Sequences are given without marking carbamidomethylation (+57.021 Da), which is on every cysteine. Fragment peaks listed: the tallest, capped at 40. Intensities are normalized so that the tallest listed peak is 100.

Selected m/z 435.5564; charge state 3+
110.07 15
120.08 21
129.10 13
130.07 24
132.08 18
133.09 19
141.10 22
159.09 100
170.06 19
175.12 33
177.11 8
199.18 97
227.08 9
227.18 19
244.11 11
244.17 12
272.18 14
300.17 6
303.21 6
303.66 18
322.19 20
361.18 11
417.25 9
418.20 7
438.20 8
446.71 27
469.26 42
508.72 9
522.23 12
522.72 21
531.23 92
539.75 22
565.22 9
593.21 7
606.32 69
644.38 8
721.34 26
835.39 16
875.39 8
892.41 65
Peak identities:
  175.12 y1+ +R
  322.19 y2+ +F
  469.26 y3+ +F
  606.32 y4+ +H
  303.66 y4++
  721.34 y5+ +N[Deamidated]
  361.18 y5++
  835.39 y6+ +N
  418.20 y6++
  892.41 y7+ +G
  446.71 y7++
  539.75 y8++ +W
  227.18 b2+ +IL
  875.39 y7-NH3+
  438.20 y7-NH3++
  531.23 y8-NH3++
  199.18 a2+
  244.11 int. WG
  272.18 int. LW-CO
  300.17 int. LW
  110.07 immonium H
  120.08 immonium F
  159.09 immonium W
First choice: ILWGNN[Deamidated]HFFR (0.99)
Modified residues: deamidation on N6
Chemical formula: C63H85N17O14
Bond coverage: 8 of 9
Observed mass: 1303.647 Da
Residues the ladder does not order: none

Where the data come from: Sampled organism(s): Homo sapiens. Sample details: material: kidney tissue; method: LC-MS/MS, Q Exactive HF. Proteins were digested with trypsin. Precursor fragmentation: HCD.